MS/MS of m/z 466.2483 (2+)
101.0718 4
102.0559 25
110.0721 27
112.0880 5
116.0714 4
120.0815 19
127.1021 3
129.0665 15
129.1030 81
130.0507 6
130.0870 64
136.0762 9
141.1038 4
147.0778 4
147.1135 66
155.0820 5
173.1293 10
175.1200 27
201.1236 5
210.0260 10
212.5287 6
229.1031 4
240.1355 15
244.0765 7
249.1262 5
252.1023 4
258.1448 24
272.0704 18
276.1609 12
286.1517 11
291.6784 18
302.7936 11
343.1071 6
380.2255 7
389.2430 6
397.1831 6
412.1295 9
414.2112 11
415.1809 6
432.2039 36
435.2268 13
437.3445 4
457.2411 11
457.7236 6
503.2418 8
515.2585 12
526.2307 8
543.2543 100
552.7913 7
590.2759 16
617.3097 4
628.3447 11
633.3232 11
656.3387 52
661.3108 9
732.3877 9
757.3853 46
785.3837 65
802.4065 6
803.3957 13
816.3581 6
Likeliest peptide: QREELEK - outside chance, 30%; alternatively ERQELEK - outside chance, 15%; alternatively ERQEIEK - outside chance, 15%
Observed mass: 930.482 Da
Fragment annotation (best match): a1 at 101.0718 | E immonium at 102.0559 | R-NH3 immonium at 112.0880 | y1-H2O at 129.1030 | y1-NH3 at 130.0870 | y1 at 147.1135 | y2-H2O at 258.1448 | int. RE at 286.1517 | y3 at 389.2430 | b3-NH3 at 397.1831 | b3 at 414.2112 | precursor-H2O(2+) at 457.2411 | a4 at 515.2585 | b4-NH3 at 526.2307 | b4 at 543.2543 | a5 at 628.3447 | b5 at 656.3387 | a6 at 757.3853 | b6 at 785.3837

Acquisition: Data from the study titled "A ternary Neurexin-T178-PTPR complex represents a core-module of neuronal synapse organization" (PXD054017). Species listed for the study: Mus musculus and Rattus norvegicus. Proteins were cut into peptides with trypsin. Fragmentation used: HCD.